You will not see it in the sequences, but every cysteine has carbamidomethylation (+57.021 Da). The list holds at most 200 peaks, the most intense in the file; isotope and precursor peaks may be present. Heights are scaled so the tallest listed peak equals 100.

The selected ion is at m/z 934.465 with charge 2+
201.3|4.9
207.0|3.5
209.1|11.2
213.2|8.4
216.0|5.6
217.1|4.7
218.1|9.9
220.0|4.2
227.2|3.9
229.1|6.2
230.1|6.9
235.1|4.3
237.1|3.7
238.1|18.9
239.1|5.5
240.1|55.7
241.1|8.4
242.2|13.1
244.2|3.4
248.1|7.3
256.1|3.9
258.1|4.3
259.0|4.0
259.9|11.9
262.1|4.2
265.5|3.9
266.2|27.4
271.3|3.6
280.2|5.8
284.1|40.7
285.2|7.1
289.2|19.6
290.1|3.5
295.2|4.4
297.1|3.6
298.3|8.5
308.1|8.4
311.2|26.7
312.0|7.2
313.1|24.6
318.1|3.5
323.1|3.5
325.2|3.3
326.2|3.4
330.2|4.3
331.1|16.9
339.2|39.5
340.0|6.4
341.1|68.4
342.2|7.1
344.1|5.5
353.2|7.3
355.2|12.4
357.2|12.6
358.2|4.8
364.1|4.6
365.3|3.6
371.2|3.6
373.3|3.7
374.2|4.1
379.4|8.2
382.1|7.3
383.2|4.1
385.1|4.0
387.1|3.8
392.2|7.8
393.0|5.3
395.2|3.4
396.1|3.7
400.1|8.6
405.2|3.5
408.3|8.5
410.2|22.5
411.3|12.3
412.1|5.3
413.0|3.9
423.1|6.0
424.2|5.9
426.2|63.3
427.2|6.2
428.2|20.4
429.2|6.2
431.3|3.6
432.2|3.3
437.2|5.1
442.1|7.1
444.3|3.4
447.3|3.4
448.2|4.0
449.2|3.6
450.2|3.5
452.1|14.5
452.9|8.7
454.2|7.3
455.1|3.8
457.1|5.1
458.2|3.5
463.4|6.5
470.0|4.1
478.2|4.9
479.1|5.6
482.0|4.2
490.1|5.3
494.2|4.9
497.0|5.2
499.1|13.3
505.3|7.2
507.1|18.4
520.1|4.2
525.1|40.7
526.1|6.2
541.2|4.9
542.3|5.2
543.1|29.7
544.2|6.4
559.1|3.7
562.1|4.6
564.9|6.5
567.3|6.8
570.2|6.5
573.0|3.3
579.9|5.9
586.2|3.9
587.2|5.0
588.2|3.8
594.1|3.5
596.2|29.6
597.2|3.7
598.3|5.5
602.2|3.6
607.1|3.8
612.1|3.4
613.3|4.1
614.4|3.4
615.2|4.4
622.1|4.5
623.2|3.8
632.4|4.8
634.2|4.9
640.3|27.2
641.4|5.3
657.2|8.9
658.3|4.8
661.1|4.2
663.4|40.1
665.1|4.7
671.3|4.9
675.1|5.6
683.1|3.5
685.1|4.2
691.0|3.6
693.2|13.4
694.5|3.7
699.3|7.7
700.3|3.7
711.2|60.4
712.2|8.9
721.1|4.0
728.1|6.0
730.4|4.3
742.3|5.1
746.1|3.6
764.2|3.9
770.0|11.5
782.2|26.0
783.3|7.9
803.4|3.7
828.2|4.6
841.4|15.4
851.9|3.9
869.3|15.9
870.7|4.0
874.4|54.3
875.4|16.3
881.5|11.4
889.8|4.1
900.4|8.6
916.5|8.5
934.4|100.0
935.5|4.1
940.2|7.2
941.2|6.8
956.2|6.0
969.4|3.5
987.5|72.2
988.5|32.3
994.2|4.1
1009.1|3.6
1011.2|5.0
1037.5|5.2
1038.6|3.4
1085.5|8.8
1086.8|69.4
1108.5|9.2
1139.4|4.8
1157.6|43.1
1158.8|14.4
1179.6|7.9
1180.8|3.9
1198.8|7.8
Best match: [-17.0265]-QTAGSDPAAVIYDAVHAAK
ID confidence: very high
Modified residues: cyclisation to pyroglutamate on the N-terminus
Explained intensity: 39%
Bonds covered: 14 of 18
Source protein: Signal recognition particle receptor FtsY (ftsY, P51835)
Protein's organism: Bacillus subtilis
Observed mass: 1866.915 Da
Order taken from the database: Q1-T2, Y12-D13, A14-V15, A18-K19
Peak identities: 218.1 -> y2, 289.2 -> y3, 426.2 -> y4, 596.2 -> y6, 874.4 -> y8, 987.5 -> y9, 1157.6 -> y11, 663.4 -> y13^2, 213.2 -> b2, 284.1 -> b3, 341.1 -> b4, 428.2 -> b5, 543.1 -> b6, 640.3 -> b7, 782.2 -> b9, 881.5 -> b10, 323.1 -> b4-H2O, 525.1 -> b6-H2O, 693.2 -> b8-H2O, 1139.4 -> b12-H2O, 256.1 -> a3, 313.1 -> a4, 400.1 -> a5, 711.2 -> b8 or y7, 427.2 -> y4 iso1, 429.2 -> b5 iso1, 544.2 -> b6 iso1, 597.2 -> y6 iso1, 641.4 -> b7 iso1, 783.3 -> b9 iso1, 875.4 -> y8 iso1, 988.5 -> y9 iso1, 1158.8 -> y11 iso1

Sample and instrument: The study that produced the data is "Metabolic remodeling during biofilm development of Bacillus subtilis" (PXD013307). The sample was obtained from Bacillus subtilis subsp. subtilis NCIB 3610 = ATCC 6051 = DSM 10. Recorded for this sample: strain: NCIB 3610; material: pellicle biofilm cells; time: 28 h. Enzyme used for proteolysis: trypsin. Ions fragmented via HCD. Expect fragment mass errors of up to 0.5 m/z.